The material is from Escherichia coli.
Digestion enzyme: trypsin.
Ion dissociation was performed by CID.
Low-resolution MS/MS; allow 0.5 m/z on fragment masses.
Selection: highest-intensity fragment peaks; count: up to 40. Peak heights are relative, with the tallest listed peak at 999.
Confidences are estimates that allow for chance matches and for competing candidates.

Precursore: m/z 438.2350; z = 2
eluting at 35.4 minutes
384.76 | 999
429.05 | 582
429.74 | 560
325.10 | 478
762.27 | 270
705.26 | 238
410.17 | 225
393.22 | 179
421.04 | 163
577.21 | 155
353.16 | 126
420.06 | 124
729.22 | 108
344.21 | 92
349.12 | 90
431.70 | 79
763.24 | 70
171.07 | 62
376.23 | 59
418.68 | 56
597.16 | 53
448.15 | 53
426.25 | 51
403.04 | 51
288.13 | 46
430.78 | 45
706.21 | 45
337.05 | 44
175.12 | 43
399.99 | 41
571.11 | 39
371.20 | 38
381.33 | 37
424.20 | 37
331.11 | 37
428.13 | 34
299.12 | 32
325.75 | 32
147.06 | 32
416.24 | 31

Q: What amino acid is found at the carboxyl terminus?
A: K, lysine.

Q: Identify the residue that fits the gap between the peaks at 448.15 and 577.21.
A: Taking the difference yields 129.06, in agreement with glutamate (E), residue mass 129.04.

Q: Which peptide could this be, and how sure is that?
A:
  LGQEVW[Oxidation]K | 90%

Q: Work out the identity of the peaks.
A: y1 147.06, b2 171.07, b3 299.12, y2-H2O 331.11, y5-H2O 2+ 344.21, y2 349.12, y5 2+ 353.16, b4-H2O 410.17, b4 428.13, p-H2O 2+ 429.05, y3 448.15, y4 577.21, y5 705.26, y5 isotope 706.21, b6 729.22, y6 762.27, y6 isotope 763.24

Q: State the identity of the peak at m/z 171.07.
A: m/z 171.07: b2, the first 2 residues (LG), charge 1+.

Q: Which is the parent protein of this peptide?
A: Maltoporin (lamB, Q8X5W7), residues 71 to 77.

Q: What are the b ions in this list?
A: b2, b3, b4 and b6.